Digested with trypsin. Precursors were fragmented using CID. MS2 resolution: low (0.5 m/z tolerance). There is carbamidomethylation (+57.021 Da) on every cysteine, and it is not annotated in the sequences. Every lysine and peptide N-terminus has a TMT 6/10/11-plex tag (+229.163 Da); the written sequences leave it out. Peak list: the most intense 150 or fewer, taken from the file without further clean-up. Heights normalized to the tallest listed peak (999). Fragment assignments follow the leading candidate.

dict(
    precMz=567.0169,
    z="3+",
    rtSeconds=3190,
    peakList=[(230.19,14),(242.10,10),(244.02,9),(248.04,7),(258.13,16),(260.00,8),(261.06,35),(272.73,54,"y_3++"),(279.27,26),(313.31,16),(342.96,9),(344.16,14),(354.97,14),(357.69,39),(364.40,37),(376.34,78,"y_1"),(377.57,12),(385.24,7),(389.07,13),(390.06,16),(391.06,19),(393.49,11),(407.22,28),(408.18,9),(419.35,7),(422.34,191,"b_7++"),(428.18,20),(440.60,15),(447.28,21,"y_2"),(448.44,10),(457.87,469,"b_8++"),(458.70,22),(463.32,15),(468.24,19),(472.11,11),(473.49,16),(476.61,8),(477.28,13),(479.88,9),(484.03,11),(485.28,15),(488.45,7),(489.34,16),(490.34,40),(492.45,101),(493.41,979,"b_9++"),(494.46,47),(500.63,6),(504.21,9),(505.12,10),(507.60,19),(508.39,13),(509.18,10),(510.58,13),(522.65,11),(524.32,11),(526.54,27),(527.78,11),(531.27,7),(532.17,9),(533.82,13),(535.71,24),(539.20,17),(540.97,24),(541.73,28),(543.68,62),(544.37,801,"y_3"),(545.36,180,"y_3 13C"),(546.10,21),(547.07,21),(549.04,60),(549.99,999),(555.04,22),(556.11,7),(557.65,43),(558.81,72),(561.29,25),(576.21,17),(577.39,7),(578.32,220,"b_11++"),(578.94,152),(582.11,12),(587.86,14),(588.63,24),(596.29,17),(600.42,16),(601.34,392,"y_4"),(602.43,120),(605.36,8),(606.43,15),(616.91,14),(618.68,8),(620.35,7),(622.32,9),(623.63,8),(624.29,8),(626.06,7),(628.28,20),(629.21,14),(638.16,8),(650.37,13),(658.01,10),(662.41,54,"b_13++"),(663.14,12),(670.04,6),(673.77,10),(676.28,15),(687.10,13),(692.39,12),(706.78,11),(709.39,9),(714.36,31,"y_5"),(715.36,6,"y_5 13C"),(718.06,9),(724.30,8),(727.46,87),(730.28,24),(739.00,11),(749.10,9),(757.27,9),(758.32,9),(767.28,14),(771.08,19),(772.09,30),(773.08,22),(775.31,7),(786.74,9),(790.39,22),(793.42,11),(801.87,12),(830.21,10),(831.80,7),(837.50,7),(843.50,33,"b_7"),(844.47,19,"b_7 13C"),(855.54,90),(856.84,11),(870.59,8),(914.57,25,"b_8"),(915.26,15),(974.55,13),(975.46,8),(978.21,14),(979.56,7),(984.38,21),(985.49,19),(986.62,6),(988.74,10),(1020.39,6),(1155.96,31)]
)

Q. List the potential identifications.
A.
* VMAAAGIAAIGPAK (confidence 99%)

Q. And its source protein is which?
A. Microtubule-associated protein 1B (MAP1B, P46821), residues 808 to 821.

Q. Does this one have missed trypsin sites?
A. Missed cleavages: none.